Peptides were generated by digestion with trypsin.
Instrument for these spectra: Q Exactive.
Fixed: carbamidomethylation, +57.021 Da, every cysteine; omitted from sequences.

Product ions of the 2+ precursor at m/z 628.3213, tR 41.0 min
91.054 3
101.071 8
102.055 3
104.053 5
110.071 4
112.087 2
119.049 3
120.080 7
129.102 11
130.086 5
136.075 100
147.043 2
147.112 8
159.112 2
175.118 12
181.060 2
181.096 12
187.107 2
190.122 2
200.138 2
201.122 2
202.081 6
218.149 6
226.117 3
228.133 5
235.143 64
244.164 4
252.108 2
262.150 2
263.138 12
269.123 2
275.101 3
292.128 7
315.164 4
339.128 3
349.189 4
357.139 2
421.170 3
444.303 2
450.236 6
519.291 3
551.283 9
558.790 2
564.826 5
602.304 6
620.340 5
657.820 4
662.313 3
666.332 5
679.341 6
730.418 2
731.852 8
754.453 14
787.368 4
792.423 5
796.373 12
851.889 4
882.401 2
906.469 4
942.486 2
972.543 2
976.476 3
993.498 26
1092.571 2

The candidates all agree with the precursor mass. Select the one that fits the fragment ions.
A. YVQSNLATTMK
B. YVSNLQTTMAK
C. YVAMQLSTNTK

Answer B: YVSNLQTTMAK.

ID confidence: 99%
Interpreted peaks: 147.112 [y1+], 218.149 [y2+], 349.189 [y3+], 450.236 [y4+], 551.283 [y5+], 679.341 [y6+], 792.423 [y7+], 906.469 [y8+], 993.498 [y9+], 1092.571 [y10+], 263.138 [b2+], 129.102 [y1-H2O+], 130.086 [y1-NH3+], 200.138 [y2-H2O+], 201.122 [y2-NH3+], 662.313 [y6-NH3+], 976.476 [y9-NH3+], 235.143 [a2+], 159.112 [internal VS-CO], 187.107 [internal VS], 202.081 [internal SN], 228.133 [internal NL], 315.164 [internal SNL], 101.071 [Q immonium], 104.053 [M immonium], 136.075 [Y immonium]